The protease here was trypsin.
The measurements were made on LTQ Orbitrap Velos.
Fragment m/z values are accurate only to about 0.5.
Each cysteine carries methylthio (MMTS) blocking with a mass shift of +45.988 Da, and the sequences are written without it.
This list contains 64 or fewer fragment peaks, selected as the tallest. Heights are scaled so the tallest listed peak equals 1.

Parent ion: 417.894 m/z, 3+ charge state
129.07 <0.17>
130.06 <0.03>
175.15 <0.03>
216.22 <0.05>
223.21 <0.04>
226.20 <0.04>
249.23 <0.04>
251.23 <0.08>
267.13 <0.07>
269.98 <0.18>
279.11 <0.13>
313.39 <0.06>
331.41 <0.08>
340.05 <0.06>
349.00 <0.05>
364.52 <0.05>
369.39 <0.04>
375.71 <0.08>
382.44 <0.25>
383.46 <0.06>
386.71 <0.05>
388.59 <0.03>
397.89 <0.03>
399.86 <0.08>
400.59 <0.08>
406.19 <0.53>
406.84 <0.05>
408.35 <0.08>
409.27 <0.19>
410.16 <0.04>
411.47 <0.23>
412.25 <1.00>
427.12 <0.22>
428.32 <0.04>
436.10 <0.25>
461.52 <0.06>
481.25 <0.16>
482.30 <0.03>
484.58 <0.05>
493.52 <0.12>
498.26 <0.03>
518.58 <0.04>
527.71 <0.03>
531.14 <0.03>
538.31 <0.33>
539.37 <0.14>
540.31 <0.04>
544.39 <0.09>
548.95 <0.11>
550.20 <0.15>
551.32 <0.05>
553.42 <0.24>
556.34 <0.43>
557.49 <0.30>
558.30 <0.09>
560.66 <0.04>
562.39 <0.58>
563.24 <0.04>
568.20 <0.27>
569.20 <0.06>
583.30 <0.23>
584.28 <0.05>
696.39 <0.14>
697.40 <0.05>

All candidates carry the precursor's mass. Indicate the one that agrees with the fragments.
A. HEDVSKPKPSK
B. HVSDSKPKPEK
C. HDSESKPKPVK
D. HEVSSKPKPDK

A; HEDVSKPKPSK.

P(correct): 99%
Fragment assignments: 412.25 precursor-H2O(3+), 556.34 y5, 568.20 b5, 436.10 y8(2+), 553.42 b10(2+), 481.25 b4, 696.39 b6, 279.11 y5(2+), 493.52 y9(2+), 548.95 y10-H2O(2+), 544.39 b10-H2O(2+), 267.13 b2, 569.20 b5 M+1, 697.40 b6 M+1, 482.30 b4 M+1